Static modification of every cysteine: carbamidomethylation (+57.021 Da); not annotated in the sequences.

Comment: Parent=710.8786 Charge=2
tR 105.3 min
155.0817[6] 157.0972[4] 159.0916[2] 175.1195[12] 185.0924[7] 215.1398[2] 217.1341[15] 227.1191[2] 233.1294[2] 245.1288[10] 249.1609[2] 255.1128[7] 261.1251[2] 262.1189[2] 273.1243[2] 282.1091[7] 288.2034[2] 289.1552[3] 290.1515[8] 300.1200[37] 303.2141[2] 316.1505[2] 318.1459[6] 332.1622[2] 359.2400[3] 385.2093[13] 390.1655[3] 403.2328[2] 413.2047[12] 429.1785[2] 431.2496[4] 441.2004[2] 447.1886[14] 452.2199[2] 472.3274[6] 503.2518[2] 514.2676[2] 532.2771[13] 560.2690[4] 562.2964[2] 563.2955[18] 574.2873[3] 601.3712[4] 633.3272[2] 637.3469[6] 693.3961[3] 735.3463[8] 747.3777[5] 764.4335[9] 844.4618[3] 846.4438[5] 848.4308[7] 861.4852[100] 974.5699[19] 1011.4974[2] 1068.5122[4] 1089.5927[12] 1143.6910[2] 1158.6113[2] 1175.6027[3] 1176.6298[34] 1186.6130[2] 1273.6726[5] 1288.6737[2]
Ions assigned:
- internal PS-CO, 157.0972
- y1, 175.1195
- internal PS, 185.0924
- a2, 217.1341
- b2-H2O, 227.1191
- internal PY-CO, 233.1294
- b2, 245.1288
- internal PY, 261.1251
- internal PSD-H2O, 282.1091
- y2, 288.2034
- internal PSD, 300.1200
- internal SDL, 316.1505
- b3, 332.1622
- y3, 359.2400
- internal PYE, 390.1655
- internal PSDL, 413.2047
- b4-H2O, 429.1785
- y7^2, 431.2496
- b4, 447.1886
- y4, 472.3274
- internal LPYE, 503.2518
- a5, 532.2771
- b5, 560.2690
- internal PYELA, 574.2873
- y5, 601.3712
- y11^2, 637.3469
- y6, 764.4335
- y7-NH3, 844.4618
- y7, 861.4852
- y8, 974.5699
- y9, 1089.5927
- y10-H2O, 1158.6113
- y10, 1176.6298
- y11, 1273.6726
Best candidate: FPSDLPYELALR
Certainty: almost certain
Modified residues: none | Precursor error: +2.0 ppm | Bonds covered: 11 of 11 | Protein match: Transgelin (732975, Q1HPV5) | Protein's organism: Bombyx mori | Order not fixed by the main ion series: none

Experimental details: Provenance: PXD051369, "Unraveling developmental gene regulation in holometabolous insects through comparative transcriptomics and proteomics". The sample comes from Bombyx mori. Recorded for this sample: material: whole animal; time: pupa, day 3 post-pupation; stage: pupa. Enzymatic digestion was performed using trypsin. Peptides were fragmented with HCD and the spectra were recorded on Orbitrap Exploris 480.